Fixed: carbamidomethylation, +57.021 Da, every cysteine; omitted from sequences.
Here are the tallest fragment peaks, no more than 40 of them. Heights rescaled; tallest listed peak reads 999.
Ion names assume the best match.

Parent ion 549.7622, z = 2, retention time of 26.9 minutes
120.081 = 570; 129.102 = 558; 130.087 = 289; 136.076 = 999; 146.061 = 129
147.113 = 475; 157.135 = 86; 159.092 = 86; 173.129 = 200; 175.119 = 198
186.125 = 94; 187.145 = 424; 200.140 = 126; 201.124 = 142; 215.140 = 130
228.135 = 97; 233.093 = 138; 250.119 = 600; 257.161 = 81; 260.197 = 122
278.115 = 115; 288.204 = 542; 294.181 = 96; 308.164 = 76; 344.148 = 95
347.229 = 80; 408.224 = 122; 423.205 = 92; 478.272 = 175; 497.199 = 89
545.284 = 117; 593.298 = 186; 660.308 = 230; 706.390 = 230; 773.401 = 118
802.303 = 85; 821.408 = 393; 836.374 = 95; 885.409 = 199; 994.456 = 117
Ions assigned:
| m/z | ion |
|---|---|
| 147.113 | y1 +K |
| 260.197 | y2 +I |
| 347.229 | y3 +S |
| 478.272 | y4 +M |
| 593.298 | y5 +D |
| 706.390 | y6 +I |
| 821.408 | y7 +D |
| 278.115 | b2 +NY |
| 129.102 | y1-H2O |
| 130.087 | y1-NH3 |
| 250.119 | a2 |
| 173.129 | internal-SI-CO |
| 201.124 | internal-SI |
| 344.148 | internal-DID |
| 136.076 | immonium Y |
Best match: NYDIDMSIK
Confidence in the match: near certain, 99%
Competing matches: -
PTMs: none
Precursor mass error: +3.2 ppm
Bond coverage: 7 of 8
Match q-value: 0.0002
Neutral mass: 1097.510 Da
Stretches of unproven order: N1-Y2

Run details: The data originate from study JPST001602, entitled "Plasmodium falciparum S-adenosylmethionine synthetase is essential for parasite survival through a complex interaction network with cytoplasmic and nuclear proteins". The sample: organism: Plasmodium falciparum; strain: NF54; extract: streptavidin pull-down of biotinylated proteins; method: nanoLC-MS/MS Orbitrap Exploris 480 DDA positive mode. Enzymatic digestion was performed using trypsin. Fragmentation type: HCD.